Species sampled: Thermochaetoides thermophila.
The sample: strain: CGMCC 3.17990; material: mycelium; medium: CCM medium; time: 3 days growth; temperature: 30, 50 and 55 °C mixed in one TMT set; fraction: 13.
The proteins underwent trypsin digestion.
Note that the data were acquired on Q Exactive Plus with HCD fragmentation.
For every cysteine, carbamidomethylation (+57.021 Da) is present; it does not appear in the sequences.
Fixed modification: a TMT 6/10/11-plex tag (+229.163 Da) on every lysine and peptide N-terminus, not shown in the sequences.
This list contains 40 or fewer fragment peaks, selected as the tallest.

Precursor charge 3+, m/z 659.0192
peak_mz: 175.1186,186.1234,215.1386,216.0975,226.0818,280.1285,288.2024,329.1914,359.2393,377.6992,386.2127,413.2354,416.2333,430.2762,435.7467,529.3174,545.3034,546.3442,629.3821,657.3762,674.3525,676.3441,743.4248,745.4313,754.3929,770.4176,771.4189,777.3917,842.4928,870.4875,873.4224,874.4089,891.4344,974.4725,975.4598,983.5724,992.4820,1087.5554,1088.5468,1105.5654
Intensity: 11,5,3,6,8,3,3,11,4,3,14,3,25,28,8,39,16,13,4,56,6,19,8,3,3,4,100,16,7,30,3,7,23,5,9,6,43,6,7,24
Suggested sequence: ADLQNVLTNTMDAALR
Probability correct: 99%
Could also be: none close
PTMs: only the fixed ones
Calculated monoisotopic mass: 1974.0407 Da
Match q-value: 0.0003
Protein: FAD-binding PCMH-type domain-containing protein (CTHT_0000580, G0RYU2)
Species: Chaetomium thermophilum
Precursor neutral mass: 1974.036 Da
Ions assigned: 175.1186 (y(1)), 215.1386 (internal LT), 216.0975 (internal TN), 288.2024 (y(2)), 359.2393 (y(3)), 416.2333 (b(2)), 430.2762 (y(4)), 529.3174 (b(3)), 545.3034 (y(5)), 629.3821 (a(4)), 657.3762 (b(4)), 676.3441 (y(6)), 743.4248 (a(5)), 754.3929 (b(5)-NH3), 771.4189 (b(5)), 777.3917 (y(7)), 842.4928 (a(6)), 870.4875 (b(6)), 873.4224 (y(8)-H2O), 874.4089 (y(8)-NH3), 891.4344 (y(8)), 974.4725 (y(9)-H2O), 975.4598 (y(9)-NH3), 983.5724 (b(7)), 992.4820 (y(9)), 1087.5554 (y(10)-H2O), 1088.5468 (y(10)-NH3), 1105.5654 (y(10))